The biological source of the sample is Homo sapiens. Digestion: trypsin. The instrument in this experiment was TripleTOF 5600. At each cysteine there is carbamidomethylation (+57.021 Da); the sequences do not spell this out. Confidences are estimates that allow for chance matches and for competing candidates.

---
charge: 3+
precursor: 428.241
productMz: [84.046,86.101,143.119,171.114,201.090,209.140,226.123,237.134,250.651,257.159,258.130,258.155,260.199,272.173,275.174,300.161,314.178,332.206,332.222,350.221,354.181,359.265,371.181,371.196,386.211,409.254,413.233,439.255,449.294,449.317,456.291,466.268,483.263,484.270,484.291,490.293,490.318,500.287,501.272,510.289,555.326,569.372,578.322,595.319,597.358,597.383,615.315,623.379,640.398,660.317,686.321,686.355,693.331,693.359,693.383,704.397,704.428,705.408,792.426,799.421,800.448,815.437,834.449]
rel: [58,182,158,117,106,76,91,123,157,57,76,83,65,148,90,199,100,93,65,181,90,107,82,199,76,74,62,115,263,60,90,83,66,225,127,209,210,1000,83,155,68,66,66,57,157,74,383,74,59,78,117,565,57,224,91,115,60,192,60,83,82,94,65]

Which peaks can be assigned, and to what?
{"84.046": "Imm-E-H2O", "143.119": "a2", "171.114": "b2", "201.090": "EA internal", "250.651": "y4++", "275.174": "y2", "300.161": "b3", "354.181": "PQQ internal", "371.196": "b4", "386.211": "y3-NH3", "466.268": "b5-H2O", "483.263": "y4-NH3", "484.270": "b5", "500.287": "y4", "569.372": "a6", "597.358": "b6", "615.315": "y5", "686.355": "y6"}

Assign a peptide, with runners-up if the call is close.
GLEALLADPQQK (confident, 99%)

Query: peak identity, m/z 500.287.
The ion y4 gives the peak at m/z 500.287; it corresponds to the last 4 residues (PQQK), charge 1+.

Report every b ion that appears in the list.
b2, b3, b4, b5 and b6.

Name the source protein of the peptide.
Nucleolar protein 11 (NOL11, Q9H8H0), residues 131 to 142.

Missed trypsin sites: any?
The peptide contains none.